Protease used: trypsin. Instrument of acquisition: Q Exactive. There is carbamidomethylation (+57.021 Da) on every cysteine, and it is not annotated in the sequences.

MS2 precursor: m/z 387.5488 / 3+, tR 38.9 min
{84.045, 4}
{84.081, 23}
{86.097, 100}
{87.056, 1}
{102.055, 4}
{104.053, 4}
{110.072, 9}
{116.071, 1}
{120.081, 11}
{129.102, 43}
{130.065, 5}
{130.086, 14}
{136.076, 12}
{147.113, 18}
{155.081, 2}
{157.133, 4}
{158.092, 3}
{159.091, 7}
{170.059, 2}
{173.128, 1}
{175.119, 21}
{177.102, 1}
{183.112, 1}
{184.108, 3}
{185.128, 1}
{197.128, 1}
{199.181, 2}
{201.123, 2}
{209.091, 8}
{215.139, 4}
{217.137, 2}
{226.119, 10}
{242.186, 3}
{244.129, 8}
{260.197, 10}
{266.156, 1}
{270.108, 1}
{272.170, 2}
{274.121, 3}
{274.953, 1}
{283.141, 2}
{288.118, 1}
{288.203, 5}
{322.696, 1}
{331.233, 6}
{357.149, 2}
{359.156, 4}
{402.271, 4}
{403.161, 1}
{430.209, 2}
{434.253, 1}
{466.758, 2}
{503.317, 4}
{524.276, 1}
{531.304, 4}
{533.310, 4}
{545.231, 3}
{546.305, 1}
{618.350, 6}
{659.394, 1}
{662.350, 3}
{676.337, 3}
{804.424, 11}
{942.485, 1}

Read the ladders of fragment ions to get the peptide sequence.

Given a precursor m/z of 387.5488 and a charge of 3+, the neutral mass equals 1159.625 Da.

For the y series, read from the C-terminus and start from water plus a proton (19.018):
y1 147.113: +128.095 = K
y2 260.197: +113.084 = L/I
y3 331.233: +71.036 = A
y4 402.271: +71.038 = A
y5 503.317: +101.046 = T
y6 618.350: +115.033 = D
y7 804.424: +186.074 = W
Gap between the last y ion and the whole peptide (MH+): 356.21 = unidentified residues

These steps get as far as {356.21}WDTAALK, leaving the gaps open. L is written for L/I.

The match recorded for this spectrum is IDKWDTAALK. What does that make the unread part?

IDK weighs 356.206, for the gap of 356.21.
Peptide mass: 1159.624 Da (calculated).

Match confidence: 99%
Peak identities:
84.081 → immonium K-NH3
86.097 → immonium L/I
129.102 → y1-H2O
130.086 → y1-NH3
147.113 → y1
157.133 → int AL-CO
159.091 → immonium W
185.128 → int AL
201.123 → a2
242.186 → y2-H2O
244.129 → int DK
260.197 → y2
270.108 → int DTA-H2O
288.118 → int DTA
331.233 → y3
359.156 → int DTAA
402.271 → y4
403.161 → int WDT
430.209 → int DKW
466.758 → y8^2
503.317 → y5
524.276 → y9^2
545.231 → int DKWD
618.350 → y6
804.424 → y7